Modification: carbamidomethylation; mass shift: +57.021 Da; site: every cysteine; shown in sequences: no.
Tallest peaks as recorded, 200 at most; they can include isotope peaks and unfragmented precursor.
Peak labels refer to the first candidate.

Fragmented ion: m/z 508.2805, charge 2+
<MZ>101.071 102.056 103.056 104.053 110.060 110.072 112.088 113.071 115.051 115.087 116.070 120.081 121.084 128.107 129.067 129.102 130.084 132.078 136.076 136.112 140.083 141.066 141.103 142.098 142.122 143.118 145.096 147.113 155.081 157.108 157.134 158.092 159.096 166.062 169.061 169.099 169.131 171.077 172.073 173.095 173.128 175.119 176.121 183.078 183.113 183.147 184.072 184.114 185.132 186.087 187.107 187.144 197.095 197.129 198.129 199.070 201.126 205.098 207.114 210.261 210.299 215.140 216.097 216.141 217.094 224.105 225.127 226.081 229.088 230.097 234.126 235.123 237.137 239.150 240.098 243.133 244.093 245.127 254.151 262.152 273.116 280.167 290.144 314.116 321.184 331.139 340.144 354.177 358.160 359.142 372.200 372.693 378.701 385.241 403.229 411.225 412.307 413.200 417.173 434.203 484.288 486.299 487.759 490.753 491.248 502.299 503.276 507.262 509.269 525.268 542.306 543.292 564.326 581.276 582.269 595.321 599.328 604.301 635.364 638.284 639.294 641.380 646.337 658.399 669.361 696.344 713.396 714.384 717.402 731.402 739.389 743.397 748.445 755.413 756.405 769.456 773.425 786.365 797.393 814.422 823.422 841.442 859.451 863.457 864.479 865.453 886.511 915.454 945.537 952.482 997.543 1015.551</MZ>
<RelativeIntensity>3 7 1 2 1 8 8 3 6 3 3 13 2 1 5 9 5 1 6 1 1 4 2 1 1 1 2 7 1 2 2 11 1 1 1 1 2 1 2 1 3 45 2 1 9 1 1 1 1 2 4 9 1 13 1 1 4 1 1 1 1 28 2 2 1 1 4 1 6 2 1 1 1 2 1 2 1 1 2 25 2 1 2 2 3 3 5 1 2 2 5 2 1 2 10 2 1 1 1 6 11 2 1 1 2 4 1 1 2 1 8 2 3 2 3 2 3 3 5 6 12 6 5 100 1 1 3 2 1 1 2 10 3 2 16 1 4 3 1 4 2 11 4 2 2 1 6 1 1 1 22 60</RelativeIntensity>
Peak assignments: 175.119 y1+, 290.144 y2+, 403.229 y3+, 280.167 y4++, 658.399 y5+, 773.425 y6+, 886.511 y7+, 243.133 b2+, 358.160 b3+, 841.442 b7+, 157.108 y1-H2O+, 158.092 y1-NH3+, 273.116 y2-NH3+, 542.306 y4-NH3+, 641.380 y5-NH3+, 321.184 y5-NH3++, 755.413 y6-H2O+, 756.405 y6-NH3+, 378.701 y6-NH3++, 225.127 b2-H2O+, 340.144 b3-H2O+, 595.321 b5-H2O+, 823.422 b7-H2O+, 102.056 a1+, 215.140 a2+, 1015.551 precursor+, 484.288 internal IDVR, 112.088 imm(R-NH3), 159.096 y1-NH3+ M+1, 176.121 y1+ M+1, 216.141 a2+ M+1
Call: EIDVRIDR - 0.50 or EIDVRLDR - 0.50

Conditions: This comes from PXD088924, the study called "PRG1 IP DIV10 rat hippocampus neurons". This one is from Rattus norvegicus. Sample conditions: material: primary hippocampal neurons, immunoprecipitate; time: 10 days in vitro. Protease for the digest: trypsin. Data were collected on Q Exactive HF-X. These are deconvoluted peaks, so an ion of higher charge, the precursor included, can appear at its 1+ m/z.